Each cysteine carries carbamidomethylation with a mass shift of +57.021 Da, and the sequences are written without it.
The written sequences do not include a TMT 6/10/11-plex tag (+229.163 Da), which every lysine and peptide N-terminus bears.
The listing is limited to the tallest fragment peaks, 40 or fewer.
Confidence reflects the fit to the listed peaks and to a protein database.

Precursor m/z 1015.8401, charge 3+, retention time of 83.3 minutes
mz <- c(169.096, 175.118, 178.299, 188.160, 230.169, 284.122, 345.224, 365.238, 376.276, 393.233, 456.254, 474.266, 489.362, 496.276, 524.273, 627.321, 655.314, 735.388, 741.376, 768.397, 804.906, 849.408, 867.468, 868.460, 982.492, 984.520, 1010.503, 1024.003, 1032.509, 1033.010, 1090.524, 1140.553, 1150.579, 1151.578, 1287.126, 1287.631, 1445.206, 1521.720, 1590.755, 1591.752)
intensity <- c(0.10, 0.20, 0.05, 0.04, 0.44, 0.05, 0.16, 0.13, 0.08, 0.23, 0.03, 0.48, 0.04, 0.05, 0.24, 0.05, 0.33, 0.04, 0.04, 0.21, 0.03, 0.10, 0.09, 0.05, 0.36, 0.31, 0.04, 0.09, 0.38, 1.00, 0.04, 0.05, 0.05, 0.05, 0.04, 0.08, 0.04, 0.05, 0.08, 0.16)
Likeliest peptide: YMMIVDPAISSAGPAGSYRPYDEGLR, probability 90%
PTMs: only the fixed ones
Mass error: +1.5 ppm
Order taken from the database: P7-A8, I9-R19, P20-D22, G24-L25
Peak annotations: {"175.118": "y1", "345.224": "y3", "474.266": "y4", "849.408": "y7", "1032.509": "y20++", "393.233": "b1", "524.273": "b2", "655.314": "b3", "768.397": "b4", "867.468": "b5", "982.492": "b6", "1150.579": "b8", "456.254": "y4-H2O", "1590.755": "y15-H2O", "1591.752": "y15-NH3", "1024.003": "y20-NH3++", "365.238": "a1", "496.276": "a2", "627.321": "a3", "169.096": "internal PA", "284.122": "internal DPA", "230.169": "cleaved tag", "1151.578": "b8 isotope"}

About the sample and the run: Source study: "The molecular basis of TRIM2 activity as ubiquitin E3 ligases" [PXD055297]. Species listed for the study: Homo sapiens and Mus musculus. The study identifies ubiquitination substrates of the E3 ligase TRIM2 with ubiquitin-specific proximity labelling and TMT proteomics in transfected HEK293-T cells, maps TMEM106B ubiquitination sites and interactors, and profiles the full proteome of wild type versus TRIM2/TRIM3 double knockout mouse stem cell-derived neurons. The peptides come from proteins digested with trypsin. For these spectra the fragmentation method was HCD.